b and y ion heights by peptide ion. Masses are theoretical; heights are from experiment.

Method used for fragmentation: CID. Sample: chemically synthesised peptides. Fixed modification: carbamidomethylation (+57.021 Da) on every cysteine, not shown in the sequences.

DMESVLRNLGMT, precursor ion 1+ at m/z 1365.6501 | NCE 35
[691.356,10] <y6>,
[804.440,10] <y7>,
[831.403,60] <b7>,
[903.508,20] <y8>,
[945.446,40] <b8>,
[990.540,280] <y9>,
[1058.530,20] <b9>,
[1115.551,30] <b10>,
[1119.583,20] <y10>,
[1246.592,150] <b11>,
[1250.623,999] <y11>

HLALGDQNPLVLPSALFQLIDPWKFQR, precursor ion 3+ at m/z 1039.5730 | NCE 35
[304.164,50] <b6++>,
[322.187,30] <b3>,
[382.714,20] <y5++>,
[425.214,20] <b8++>,
[431.240,60] <y6++>,
[435.271,90] <b4>,
[450.246,40] <y3>,
[473.741,40] <b9++>,
[488.754,20] <y7++>,
[492.293,20] <b5>,
[530.283,30] <b10++>,
[578.341,50] <y4>,
[579.817,30] <b11++>,
[601.838,30] <y9++>,
[607.320,110] <b6>,
[636.359,40] <b12++>,
[665.867,30] <y10++>,
[728.401,50] <b14++>,
[735.378,50] <b7>,
[739.401,60] <y11++>,
[763.920,40] <b15++>,
[764.420,40] <y5>,
[795.943,40] <y12++>,
[820.462,40] <b16++>,
[831.462,50] <y13++>,
[849.421,210] <b8>,
[861.473,739] <y6>,
[874.978,40] <y14++>,
[893.996,70] <b17++>,
[923.504,280] <y15++>,
[946.474,70] <b9>,
[958.025,90] <b18++>,
[976.500,190] <y7>,
[980.046,260] <y16++>,
[1014.568,100] <b19++>,
[1029.580,40] <y17++>,
[1059.558,40] <b10>,
[1071.109,60] <b20++>,
[1089.584,130] <y8>,
[1128.623,10] <b21++>,
[1134.649,639] <y19++>,
[1158.627,280] <b11>,
[1191.670,220] <y20++>,
[1202.668,130] <y9>,
[1255.700,330] <y21++>,
[1270.189,130] <b23++>,
[1271.711,310] <b12>,
[1313.213,90] <y22++>,
[1330.727,110] <y10>,
[1341.724,599] <y23++>,
[1368.763,20] <b13>,
[1398.266,440] <y24++>,
[1407.771,80] <b25++>,
[1433.784,999] <y25++>,
[1455.795,20] <b14>,
[1471.800,30] <b26++>,
[1477.795,80] <y11>,
[1490.326,40] <y26++>,
[1526.833,20] <b15>,
[1590.879,40] <y12>,
[1639.917,30] <b16>,
[1748.948,20] <y14>,
[1786.985,10] <b17>,
[1846.001,100] <y15>,
[1959.085,40] <y16>

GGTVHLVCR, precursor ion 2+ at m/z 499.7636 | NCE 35
[175.119,40] <y1>,
[216.098,70] <b3>,
[315.166,30] <b4>,
[335.150,190] <y2>,
[342.684,689] <y5++>,
[392.218,250] <y6++>,
[434.218,669] <y3>,
[442.742,140] <y7++>,
[452.225,230] <b5>,
[471.253,50] <y8++>,
[547.302,689] <y4>,
[565.309,240] <b6>,
[664.378,110] <b7>,
[684.361,999] <y5>,
[783.429,60] <y6>,
[824.408,50] <b8>

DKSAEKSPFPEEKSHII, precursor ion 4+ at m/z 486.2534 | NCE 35
[201.603,20] <b4++>,
[242.810,20] <y6+++>,
[244.129,61] <b2>,
[245.186,121] <y2>,
[299.190,20] <y5++>,
[330.172,20] <b6++>,
[331.161,30] <b3>,
[363.711,252] <y6++>,
[367.198,30] <y9+++>,
[373.688,151] <b7++>,
[399.549,353] <y10+++>,
[402.198,40] <b4>,
[406.200,20] <b11+++>,
[428.559,464] <y11+++>,
[449.214,71] <b12+++>,
[469.277,131] <y4>,
[471.258,71] <y12+++>,
[476.759,222] <y8++>,
[495.748,61] <b9++>,
[514.272,40] <y13+++>,
[520.923,30] <b14+++>,
[531.241,111] <b5>,
[544.275,50] <b10++>,
[550.293,161] <y9++>,
[566.961,999] <y15+++>,
[597.372,81] <y5>,
[598.819,494] <y10++>,
[608.796,313] <b11++>,
[642.335,293] <y11++>,
[659.336,262] <b6>,
[673.317,30] <b12++>,
[706.383,30] <y12++>,
[726.414,40] <y6>,
[746.368,40] <b7>,
[770.904,20] <y13++>,
[855.457,20] <y7>,
[952.510,101] <y8>,
[990.489,30] <b9>

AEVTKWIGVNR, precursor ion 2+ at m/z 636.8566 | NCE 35
[201.087,80] <b2>,
[289.162,30] <y2>,
[300.155,40] <b3>,
[372.711,20] <y6++>,
[388.230,30] <y3>,
[401.203,130] <b4>,
[436.759,70] <y7++>,
[445.252,350] <y4>,
[487.283,140] <y8++>,
[529.298,70] <b5>,
[536.817,370] <y9++>,
[558.336,400] <y5>,
[601.338,40] <y10++>,
[715.377,150] <b6>,
[744.415,999] <y6>,
[828.461,160] <b7>,
[872.510,190] <y7>,
[885.483,20] <b8>,
[973.558,180] <y8>,
[984.551,40] <b9>,
[1072.626,60] <y9>,
[1098.594,20] <b10>

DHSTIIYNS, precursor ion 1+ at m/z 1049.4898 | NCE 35
[340.125,20] <b3>,
[383.156,10] <y3>,
[441.173,50] <b4>,
[554.257,440] <b5>,
[609.324,10] <y5>,
[667.341,999] <b6>,
[710.372,30] <y6>,
[797.404,70] <y7>,
[830.404,999] <b7>,
[934.463,190] <y8>,
[944.447,849] <b8>

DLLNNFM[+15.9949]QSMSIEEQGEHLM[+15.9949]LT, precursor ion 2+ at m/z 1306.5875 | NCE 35
[456.245,10] <b4>,
[493.269,10] <y4>,
[570.288,40] <b5>,
[630.328,100] <y5>,
[701.830,10] <y12++>,
[717.357,90] <b6>,
[759.371,30] <y6>,
[767.350,10] <y13++>,
[816.392,330] <y7>,
[864.392,70] <b7>,
[944.451,110] <y8>,
[948.413,30] <y16++>,
[992.451,100] <b8>,
[1021.947,30] <y17++>,
[1060.457,30] <b18++>,
[1073.493,330] <y9>,
[1078.969,40] <y18++>,
[1079.483,150] <b9>,
[1116.999,40] <b19++>,
[1135.990,120] <y19++>,
[1190.516,170] <b20++>,
[1192.532,310] <y20++>,
[1202.536,999] <y10>,
[1210.523,180] <b10>,
[1247.058,400] <b21++>,
[1249.074,80] <y21++>,
[1315.620,80] <y11>,
[1402.652,729] <y12>,
[1410.639,110] <b12>,
[1533.692,220] <y13>,
[1539.682,80] <b13>,
[1620.724,350] <y14>,
[1668.724,80] <b14>,
[1748.783,110] <y15>,
[1796.783,90] <b15>,
[1895.818,150] <y16>,
[1982.847,20] <b17>